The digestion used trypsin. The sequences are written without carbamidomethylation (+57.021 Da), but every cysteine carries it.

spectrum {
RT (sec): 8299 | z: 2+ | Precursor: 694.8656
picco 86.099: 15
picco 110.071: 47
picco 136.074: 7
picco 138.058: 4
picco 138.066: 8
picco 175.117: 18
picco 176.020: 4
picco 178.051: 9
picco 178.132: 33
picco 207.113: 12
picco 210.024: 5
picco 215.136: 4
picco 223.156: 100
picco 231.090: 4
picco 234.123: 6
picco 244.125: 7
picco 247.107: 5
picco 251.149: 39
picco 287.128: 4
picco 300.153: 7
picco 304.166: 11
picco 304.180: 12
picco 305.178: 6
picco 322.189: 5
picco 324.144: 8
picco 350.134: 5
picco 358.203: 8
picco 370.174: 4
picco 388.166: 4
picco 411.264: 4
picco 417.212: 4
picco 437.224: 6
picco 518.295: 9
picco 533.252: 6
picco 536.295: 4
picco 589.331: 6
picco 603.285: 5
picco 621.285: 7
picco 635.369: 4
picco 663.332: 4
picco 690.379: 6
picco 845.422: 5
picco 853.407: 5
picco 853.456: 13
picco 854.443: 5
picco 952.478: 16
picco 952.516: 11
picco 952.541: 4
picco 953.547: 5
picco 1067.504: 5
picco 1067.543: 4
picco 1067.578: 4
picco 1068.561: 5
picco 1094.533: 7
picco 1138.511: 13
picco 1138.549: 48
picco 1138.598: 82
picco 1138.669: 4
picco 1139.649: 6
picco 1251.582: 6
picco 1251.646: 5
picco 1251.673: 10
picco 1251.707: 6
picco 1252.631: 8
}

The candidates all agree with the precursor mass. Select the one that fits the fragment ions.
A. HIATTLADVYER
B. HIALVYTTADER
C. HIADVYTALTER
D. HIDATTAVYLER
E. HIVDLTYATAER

Option C. The b and y ion matches total 7 for A, 7 for B, 14 for C, 7 for D and 5 for E.

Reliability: 0.99
Fragment ions:
- 175.12: y1 +R
- 304.17: y2 +E
- 518.30: y4 +LT
- 589.33: y5 +A
- 690.38: y6 +T
- 853.46: y7 +Y
- 952.52: y8 +V
- 1067.54: y9 +D
- 1138.60: y10 +A
- 1251.65: y11 +I
- 251.15: b2 +HI
- 322.19: b3 +A
- 437.22: b4 +D
- 536.30: b5 +V
- 287.13: y2-17
- 304.18: b3-18
- 853.41: b8-18
- 223.16: a2
- 215.14: internal-LT
- 300.15: internal-IAD
- 86.10: immonium L/I
- 110.07: immonium H
- 136.07: immonium Y
- 305.18: b3-18 isotope
- 1068.56: y9 isotope
- 1252.63: y11 isotope